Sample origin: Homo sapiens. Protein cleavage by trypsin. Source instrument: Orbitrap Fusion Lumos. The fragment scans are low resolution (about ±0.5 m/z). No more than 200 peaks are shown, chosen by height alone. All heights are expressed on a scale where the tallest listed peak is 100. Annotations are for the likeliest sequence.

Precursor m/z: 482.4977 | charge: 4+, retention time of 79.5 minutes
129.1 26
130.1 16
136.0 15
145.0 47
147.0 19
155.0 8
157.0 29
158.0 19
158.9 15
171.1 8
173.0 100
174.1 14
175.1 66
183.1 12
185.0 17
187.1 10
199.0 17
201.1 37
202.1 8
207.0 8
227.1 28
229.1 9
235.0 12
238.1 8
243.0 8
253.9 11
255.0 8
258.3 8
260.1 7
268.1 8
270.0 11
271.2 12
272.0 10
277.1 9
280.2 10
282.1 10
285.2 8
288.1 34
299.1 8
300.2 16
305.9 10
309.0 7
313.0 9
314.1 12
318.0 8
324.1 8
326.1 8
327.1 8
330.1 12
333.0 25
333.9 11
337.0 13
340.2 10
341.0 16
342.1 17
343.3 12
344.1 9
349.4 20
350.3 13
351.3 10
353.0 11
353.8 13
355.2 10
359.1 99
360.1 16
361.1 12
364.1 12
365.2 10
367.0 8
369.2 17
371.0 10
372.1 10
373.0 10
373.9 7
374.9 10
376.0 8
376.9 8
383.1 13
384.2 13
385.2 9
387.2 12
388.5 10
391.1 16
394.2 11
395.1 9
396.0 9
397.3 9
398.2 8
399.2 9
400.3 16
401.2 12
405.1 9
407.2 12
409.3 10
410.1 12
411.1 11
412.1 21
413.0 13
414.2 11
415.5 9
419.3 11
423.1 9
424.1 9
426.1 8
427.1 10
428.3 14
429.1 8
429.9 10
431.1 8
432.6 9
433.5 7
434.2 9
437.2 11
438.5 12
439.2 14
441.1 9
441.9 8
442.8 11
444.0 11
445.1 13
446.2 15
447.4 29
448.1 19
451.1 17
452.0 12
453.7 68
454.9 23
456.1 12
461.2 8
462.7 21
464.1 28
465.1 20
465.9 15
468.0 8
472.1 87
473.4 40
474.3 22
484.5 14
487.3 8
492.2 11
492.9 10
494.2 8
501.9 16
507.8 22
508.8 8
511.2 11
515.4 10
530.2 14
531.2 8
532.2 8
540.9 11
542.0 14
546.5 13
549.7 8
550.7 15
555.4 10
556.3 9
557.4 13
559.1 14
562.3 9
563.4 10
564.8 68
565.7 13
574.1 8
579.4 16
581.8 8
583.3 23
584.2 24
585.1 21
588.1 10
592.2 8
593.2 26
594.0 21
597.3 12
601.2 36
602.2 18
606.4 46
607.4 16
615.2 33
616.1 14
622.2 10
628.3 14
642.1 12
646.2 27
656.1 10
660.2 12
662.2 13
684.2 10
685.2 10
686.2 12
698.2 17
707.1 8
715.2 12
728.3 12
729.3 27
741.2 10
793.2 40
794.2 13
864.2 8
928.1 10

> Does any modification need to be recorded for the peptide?
The answer is no.

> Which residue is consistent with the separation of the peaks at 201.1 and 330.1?
Observed difference: 129.0. Matching residue: glutamate (E). Residue mass: 129.0.

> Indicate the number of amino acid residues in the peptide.
It has 16 residues.

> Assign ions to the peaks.
175.1 [y(1)]; 288.1 [y(2)]; 359.1 [y(3)]; 472.1 [y(4)]; 601.2 [y(5)]; 201.1 [b(2)]; 330.1 [b(3)]; 445.1 [b(4)]; 507.8 [b(8)(2+)]; 564.8 [b(9)(2+)]; 615.2 [b(10)(2+)]; 606.4 [b(10)-H2O(2+)]; 173.0 [a(2)]; 360.1 [y(3) iso1]; 602.2 [y(5) iso1]

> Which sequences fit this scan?
* SLEDHRFENTPEIAIR	0.99

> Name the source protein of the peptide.
Plexin-D1 (PLXND1, Q9Y4D7), residues 226 to 241.

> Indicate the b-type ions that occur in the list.
b2, b3, b4, b8, b9 and b10.

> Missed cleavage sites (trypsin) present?
Count: 1. Location: after R6.

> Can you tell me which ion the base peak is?
What appears at m/z 173.0 is a(2), namely the first 2 residues (SL), charge 1+, minus CO.